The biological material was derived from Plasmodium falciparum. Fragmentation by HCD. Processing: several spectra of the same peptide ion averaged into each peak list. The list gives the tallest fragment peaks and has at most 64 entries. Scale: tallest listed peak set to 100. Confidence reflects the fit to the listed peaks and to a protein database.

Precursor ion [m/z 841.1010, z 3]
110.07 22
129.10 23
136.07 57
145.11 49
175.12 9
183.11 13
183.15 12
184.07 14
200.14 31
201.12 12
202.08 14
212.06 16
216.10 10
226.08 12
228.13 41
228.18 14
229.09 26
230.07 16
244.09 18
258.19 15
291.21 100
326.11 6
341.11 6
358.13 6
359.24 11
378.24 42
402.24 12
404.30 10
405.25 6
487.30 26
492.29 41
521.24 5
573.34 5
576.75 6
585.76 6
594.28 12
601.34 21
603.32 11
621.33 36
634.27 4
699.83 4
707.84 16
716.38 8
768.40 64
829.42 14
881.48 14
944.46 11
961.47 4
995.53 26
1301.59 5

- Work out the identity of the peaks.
  y1 +K[iTRAQ4plex]: 291.21
y2 +S: 378.24
y3 +N: 492.29
y4 +E: 621.33
y5 +F: 768.40
y6 +I: 881.48
y7 +N: 995.53
b1 +[iTRAQ4plex]-L: 258.19
b2 +T: 359.24
b3 +Q: 487.30
b4 +N: 601.34
b6 +NN: 829.42
y4-H2O: 603.32
a4: 573.34
internal NS-H2O: 184.07
internal NL-CO: 200.14
internal NS: 202.08
internal NE-CO: 216.10
internal NE-H2O: 226.08
internal NL: 228.13
internal NN: 229.09
internal NE: 244.09
internal NNE: 358.13
cleaved tag: 145.11

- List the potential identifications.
  #1 [iTRAQ4plex]-LTQNNNNNENLLNIFENSK[iTRAQ4plex] [firm, 99%]

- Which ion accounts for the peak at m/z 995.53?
  The ion at m/z 995.53 is y7, corresponding to the last 7 residues (NIFENSK), charge 1+.

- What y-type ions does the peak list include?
  y1, y2, y3, y4, y5, y6 and y7.

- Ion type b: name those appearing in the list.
  b1, b2, b3, b4 and b6.